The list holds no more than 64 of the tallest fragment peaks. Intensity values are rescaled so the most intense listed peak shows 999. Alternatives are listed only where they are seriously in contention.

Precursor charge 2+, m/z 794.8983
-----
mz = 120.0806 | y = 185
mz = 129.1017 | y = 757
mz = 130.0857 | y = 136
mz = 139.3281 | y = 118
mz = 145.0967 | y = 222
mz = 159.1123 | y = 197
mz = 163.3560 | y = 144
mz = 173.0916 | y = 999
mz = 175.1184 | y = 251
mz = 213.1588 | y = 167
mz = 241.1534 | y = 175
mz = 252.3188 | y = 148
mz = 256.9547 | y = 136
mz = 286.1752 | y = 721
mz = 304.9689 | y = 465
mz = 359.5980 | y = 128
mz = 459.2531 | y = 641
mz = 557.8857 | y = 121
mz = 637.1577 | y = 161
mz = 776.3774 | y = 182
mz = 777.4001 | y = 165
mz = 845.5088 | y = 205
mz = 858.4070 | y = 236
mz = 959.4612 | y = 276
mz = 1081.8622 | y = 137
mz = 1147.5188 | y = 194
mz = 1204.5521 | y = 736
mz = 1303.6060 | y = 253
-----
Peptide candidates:
1. TAIVGSTTGSNYYVR: 99%
Modifications: none | Calculated mass: 1587.7893 Da | Precursor error: -4.6 ppm | Precursor neutral mass: 1587.782 Da | Specificity: one end was not made by the enzyme | Stretches of unproven order: T1-A2, G5-T7, G9-V14
Annotated peaks: a2 at 145.0967 | b2 at 173.0916 | y1 at 175.1184 | internal-IV at 213.1588 | b3 at 286.1752 | y7 at 858.4070 | y8 at 959.4612 | y11 at 1204.5521

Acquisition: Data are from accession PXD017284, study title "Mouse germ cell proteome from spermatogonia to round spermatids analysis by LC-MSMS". The sample originates from Mus musculus. Conditions of this sample: material: male germ cells; fraction: fraction 4. Proteolysis was carried out with trypsin. Fragment spectra were generated by HCD and measured on Q Exactive HF.